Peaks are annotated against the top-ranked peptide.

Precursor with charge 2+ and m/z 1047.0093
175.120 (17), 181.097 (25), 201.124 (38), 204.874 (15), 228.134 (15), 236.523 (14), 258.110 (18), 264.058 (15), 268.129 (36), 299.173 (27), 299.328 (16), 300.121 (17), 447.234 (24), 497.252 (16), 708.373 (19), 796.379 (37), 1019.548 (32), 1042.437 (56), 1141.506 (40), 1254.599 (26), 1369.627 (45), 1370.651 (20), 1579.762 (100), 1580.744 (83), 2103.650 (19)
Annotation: y1 +R (175.120); y4 +SAN (447.234); y6 +WY (796.379); y8 +MD (1042.437); y9 +V (1141.506); y10 +L (1254.599); y11 +D (1369.627); y13 +PI (1579.762); a2 (201.124)
Peptide candidates: {"DLPTSPIDLVMDWYSANR": "high"}
Molecular formula: C93H141N23O30S; Monoisotopic mass: 2091.9935 Da; Error: +5.0 ppm; Share of listed intensity explained: 50%; Bond coverage: 8 of 17

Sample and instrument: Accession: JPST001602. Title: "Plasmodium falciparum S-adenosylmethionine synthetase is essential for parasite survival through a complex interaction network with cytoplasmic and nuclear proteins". Conditions of this sample: organism: Plasmodium falciparum; strain: NF54; extract: streptavidin pull-down of biotinylated proteins; method: nanoLC-MS/MS Orbitrap Exploris 480 DDA positive mode. Protein cleavage by trypsin. The fragmentation method was HCD.